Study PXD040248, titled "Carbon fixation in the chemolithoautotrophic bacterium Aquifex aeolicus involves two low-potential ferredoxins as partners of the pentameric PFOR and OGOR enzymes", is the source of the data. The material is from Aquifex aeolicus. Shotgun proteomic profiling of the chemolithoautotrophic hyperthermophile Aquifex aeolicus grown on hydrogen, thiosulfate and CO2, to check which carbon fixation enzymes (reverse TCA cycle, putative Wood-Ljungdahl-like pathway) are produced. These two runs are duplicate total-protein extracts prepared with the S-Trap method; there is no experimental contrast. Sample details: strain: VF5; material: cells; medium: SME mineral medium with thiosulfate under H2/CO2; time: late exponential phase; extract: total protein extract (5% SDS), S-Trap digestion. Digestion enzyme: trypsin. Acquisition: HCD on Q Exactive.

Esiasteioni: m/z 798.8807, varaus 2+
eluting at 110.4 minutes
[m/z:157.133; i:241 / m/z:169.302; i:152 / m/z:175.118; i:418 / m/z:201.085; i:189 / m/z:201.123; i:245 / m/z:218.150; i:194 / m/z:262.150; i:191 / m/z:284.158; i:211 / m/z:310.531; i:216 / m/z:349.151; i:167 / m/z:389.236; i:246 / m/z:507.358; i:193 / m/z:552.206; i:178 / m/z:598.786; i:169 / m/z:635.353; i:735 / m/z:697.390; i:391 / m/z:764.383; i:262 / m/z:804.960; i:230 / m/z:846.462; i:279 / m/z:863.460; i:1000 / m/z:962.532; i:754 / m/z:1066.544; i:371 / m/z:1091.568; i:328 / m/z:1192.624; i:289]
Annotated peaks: 175.118 -> y1, 201.085 -> b2, 201.123 -> int(LS), 262.150 -> y2, 635.353 -> y5, 764.383 -> y6, 863.460 -> y7, 962.532 -> y8, 1091.568 -> y9, 1192.624 -> y10
Best candidate: AEGM(ox)TEVVEPYLSR
Confidence in the match: 99%
Mods: oxidation on M4; Formula: C68H109N17O25S; Calculated monoisotopic mass: 1595.7501 Da; Intensity explained: 58%; Bonds covered: 9 of 13; From protein: 3-phosphoshikimate 1-carboxyvinyltransferase (aroA, O67494); Protein positions: 178-191; Species: Aquifex aeolicus